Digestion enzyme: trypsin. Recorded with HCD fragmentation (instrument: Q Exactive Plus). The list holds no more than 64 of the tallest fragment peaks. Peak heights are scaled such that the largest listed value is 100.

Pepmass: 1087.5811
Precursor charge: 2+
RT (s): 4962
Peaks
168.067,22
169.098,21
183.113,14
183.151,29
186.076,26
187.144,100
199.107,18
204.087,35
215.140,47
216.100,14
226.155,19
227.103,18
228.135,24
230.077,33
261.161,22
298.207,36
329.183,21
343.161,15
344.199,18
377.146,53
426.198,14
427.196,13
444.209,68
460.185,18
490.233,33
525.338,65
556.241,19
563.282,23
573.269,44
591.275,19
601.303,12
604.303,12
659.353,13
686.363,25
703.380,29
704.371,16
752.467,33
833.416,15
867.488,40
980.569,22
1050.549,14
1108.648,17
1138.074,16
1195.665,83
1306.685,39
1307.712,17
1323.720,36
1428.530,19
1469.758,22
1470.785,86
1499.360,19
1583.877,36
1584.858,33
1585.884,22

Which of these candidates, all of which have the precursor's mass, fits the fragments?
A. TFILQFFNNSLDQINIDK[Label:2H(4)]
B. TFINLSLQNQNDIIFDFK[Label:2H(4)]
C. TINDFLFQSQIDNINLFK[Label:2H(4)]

C, TINDFLFQSQIDNINLFK[Label:2H(4)]. Compare the matched b and y ions: 0 for A, 1 for B and 15 for C.

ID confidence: near certain
Peaks accounted for: 298.207 -> y2 | 525.338 -> y4 | 752.467 -> y6 | 867.488 -> y7 | 980.569 -> y8 | 1108.648 -> y9 | 1195.665 -> y10 | 1323.720 -> y11 | 1470.785 -> y12 | 1583.877 -> y13 | 215.140 -> b2 | 329.183 -> b3 | 444.209 -> b4 | 591.275 -> b5 | 704.371 -> b6 | 1306.685 -> y11-NH3 | 426.198 -> b4-H2O | 573.269 -> b5-H2O | 686.363 -> b6-H2O | 833.416 -> b7-H2O | 187.144 -> a2 | 563.282 -> a5 | 216.100 -> QS internal | 228.135 -> IN internal | 230.077 -> ND internal | 261.161 -> FL internal | 343.161 -> IND internal | 377.146 -> NDF internal | 490.233 -> INDF internal